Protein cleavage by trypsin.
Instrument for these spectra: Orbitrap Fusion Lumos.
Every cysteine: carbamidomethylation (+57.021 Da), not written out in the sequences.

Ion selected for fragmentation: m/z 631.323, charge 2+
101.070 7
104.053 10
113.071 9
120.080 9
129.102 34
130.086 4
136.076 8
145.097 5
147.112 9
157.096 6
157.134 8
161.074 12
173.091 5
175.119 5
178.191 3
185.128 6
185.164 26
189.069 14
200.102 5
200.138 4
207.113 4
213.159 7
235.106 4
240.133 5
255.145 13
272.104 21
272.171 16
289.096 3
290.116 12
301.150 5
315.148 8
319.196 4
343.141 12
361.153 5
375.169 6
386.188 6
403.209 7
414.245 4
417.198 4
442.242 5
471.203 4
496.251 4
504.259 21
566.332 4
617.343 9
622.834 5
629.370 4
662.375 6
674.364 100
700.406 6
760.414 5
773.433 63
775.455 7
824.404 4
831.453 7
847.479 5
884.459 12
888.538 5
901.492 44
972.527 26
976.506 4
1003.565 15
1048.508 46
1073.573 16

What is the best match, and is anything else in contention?
GMTAQVGITMPR
Confidence in the match: almost certain, 99%
Not ruled out: none in contention

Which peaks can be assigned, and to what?
imm Q 101.070, imm M 104.053, int(VG-CO) 129.102, int(TA-CO) 145.097, int(VG) 157.096, a2 161.074, int(TA) 173.091, y1 175.119, b2 189.069, int(AQ) 200.102, y2-NH3 255.145, b3-H2O 272.104, y2 272.171, b3 290.116, int(TAQ) 301.150, b4-H2O 343.141, b4 361.153, y3-NH3 386.188, y3 403.209, y8-H2O++ 442.242, b5-H2O 471.203, y4 504.259, y5 617.343, y6 674.364, y7 773.433, y8-NH3 884.459, y8 901.492, y9 972.527, y10 1073.573